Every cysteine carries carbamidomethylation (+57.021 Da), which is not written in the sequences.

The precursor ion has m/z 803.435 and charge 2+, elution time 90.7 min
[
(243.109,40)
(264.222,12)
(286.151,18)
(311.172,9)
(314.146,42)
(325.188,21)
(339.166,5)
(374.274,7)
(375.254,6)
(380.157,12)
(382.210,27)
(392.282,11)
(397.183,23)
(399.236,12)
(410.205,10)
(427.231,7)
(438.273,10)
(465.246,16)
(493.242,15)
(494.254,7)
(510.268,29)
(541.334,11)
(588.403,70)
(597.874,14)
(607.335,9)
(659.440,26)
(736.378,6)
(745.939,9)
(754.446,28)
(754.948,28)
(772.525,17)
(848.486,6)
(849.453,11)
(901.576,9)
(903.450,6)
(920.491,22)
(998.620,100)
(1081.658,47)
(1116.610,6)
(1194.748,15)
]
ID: AGNALT[Phospho]PELAPVQIK[Label:2H(4)]
How sure: very high, 99%
PTMs: phosphorylation on T6 and a SILAC label on K15 | Molecular formula: C68H113[2H]4N18O24P | Monoisotopic mass: 1604.8477 Da | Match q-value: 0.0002 | Taxon: Homo sapiens | Order not fixed by the main ion series: A1-N3, P11-V12, I14-K15
Fragment annotation:
* 243.109 = b3
* 264.222 = y2
* 286.151 = a4
* 314.146 = b4
* 325.188 = internal PVQ
* 374.274 = y3-H2O
* 375.254 = y3-NH3
* 392.282 = y3
* 399.236 = a5
* 410.205 = b5-NH3
* 427.231 = b5
* 438.273 = internal PVQI
* 510.268 = b6-H3PO4
* 541.334 = y10-H3PO4 2+
* 588.403 = y5
* 597.874 = y11-H3PO4 2+
* 659.440 = y6
* 754.446 = prec-H3PO4 2+
* 754.948 = prec-H3PO4 2+ isotope
* 772.525 = y7
* 849.453 = b9-H3PO4
* 901.576 = y8
* 920.491 = b10-H3PO4
* 998.620 = y9
* 1081.658 = y10-H3PO4
* 1116.610 = b12-H3PO4
* 1194.748 = y11-H3PO4

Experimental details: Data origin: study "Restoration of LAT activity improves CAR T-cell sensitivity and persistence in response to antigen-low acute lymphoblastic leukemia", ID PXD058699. Taxonomy: Homo sapiens. Enzyme used for proteolysis: trypsin. Instrument: Q Exactive HF-X (fragmentation by HCD).